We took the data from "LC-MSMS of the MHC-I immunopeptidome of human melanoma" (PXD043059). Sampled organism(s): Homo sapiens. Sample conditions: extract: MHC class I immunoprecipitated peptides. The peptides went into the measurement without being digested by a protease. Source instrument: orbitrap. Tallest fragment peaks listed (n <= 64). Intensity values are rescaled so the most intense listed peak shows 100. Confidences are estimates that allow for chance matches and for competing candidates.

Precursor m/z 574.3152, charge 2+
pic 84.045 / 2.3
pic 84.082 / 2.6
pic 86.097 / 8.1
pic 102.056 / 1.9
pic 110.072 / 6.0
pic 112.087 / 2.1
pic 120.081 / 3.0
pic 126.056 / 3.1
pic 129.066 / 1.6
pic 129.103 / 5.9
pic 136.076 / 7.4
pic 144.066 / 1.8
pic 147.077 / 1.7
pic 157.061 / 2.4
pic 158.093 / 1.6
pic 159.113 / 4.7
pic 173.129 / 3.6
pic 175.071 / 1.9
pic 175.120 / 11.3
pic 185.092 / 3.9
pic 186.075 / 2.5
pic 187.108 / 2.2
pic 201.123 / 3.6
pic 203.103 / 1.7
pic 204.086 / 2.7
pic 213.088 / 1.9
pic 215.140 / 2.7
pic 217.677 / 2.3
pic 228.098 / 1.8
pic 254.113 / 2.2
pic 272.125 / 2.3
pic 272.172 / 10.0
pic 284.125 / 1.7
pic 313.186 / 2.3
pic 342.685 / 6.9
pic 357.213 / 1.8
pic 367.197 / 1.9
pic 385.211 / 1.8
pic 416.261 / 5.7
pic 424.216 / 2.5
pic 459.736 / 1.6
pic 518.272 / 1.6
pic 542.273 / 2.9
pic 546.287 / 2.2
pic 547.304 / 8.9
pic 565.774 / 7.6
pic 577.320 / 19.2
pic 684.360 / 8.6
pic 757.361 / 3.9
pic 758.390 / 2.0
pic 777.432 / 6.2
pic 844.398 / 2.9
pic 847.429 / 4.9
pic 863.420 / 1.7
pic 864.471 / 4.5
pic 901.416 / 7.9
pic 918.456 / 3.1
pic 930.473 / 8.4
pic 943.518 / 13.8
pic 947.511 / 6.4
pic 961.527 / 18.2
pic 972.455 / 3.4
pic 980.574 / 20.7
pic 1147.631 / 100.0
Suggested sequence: SVPSSLPPHAR (98%)
Modified residues: none
Formula: C50H82N16O15
Calculated monoisotopic mass: 1146.6146 Da
Precursor mass error: +1.1 ppm
Explained intensity: 53%
Bond coverage: 5 of 10
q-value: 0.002
From protein: Transforming growth factor beta activator LRRC33 (NRROS, Q86YC3)
Location: 50-60
Organism: Homo sapiens
Neutral mass: 1146.616 Da
Fragment matches:
pic 84.045 / 2.3 "n/a"
pic 84.082 / 2.6 "n/a"
pic 86.097 / 8.1 "imm. L/I"
pic 102.056 / 1.9 "n/a"
pic 110.072 / 6.0 "imm. H"
pic 112.087 / 2.1 "imm. R-NH3"
pic 120.081 / 3.0 "n/a"
pic 126.056 / 3.1 "n/a"
pic 129.066 / 1.6 "n/a"
pic 129.103 / 5.9 "n/a"
pic 136.076 / 7.4 "n/a"
pic 144.066 / 1.8 "n/a"
pic 147.077 / 1.7 "n/a"
pic 157.061 / 2.4 "n/a"
pic 158.093 / 1.6 "y1-NH3"
pic 159.113 / 4.7 "a2"
pic 173.129 / 3.6 "n/a"
pic 175.071 / 1.9 "n/a"
pic 175.120 / 11.3 "y1"
pic 185.092 / 3.9 "n/a"
pic 186.075 / 2.5 "n/a"
pic 187.108 / 2.2 "b2"
pic 201.123 / 3.6 "n/a"
pic 203.103 / 1.7 "n/a"
pic 204.086 / 2.7 "n/a"
pic 213.088 / 1.9 "n/a"
pic 215.140 / 2.7 "n/a"
pic 217.677 / 2.3 "n/a"
pic 228.098 / 1.8 "n/a"
pic 254.113 / 2.2 "internal PSS-H2O"
pic 272.125 / 2.3 "internal PSS"
pic 272.172 / 10.0 "n/a"
pic 284.125 / 1.7 "n/a"
pic 313.186 / 2.3 "n/a"
pic 342.685 / 6.9 "n/a"
pic 357.213 / 1.8 "n/a"
pic 367.197 / 1.9 "n/a"
pic 385.211 / 1.8 "internal PSSL"
pic 416.261 / 5.7 "n/a"
pic 424.216 / 2.5 "n/a"
pic 459.736 / 1.6 "n/a"
pic 518.272 / 1.6 "n/a"
pic 542.273 / 2.9 "n/a"
pic 546.287 / 2.2 "n/a"
pic 547.304 / 8.9 "n/a"
pic 565.774 / 7.6 "n/a"
pic 577.320 / 19.2 "y5"
pic 684.360 / 8.6 "n/a"
pic 757.361 / 3.9 "n/a"
pic 758.390 / 2.0 "n/a"
pic 777.432 / 6.2 "y7"
pic 844.398 / 2.9 "n/a"
pic 847.429 / 4.9 "y8-NH3"
pic 863.420 / 1.7 "n/a"
pic 864.471 / 4.5 "y8"
pic 901.416 / 7.9 "n/a"
pic 918.456 / 3.1 "n/a"
pic 930.473 / 8.4 "n/a"
pic 943.518 / 13.8 "y9-H2O"
pic 947.511 / 6.4 "n/a"
pic 961.527 / 18.2 "y9"
pic 972.455 / 3.4 "n/a"
pic 980.574 / 20.7 "n/a"
pic 1147.631 / 100.0 "p"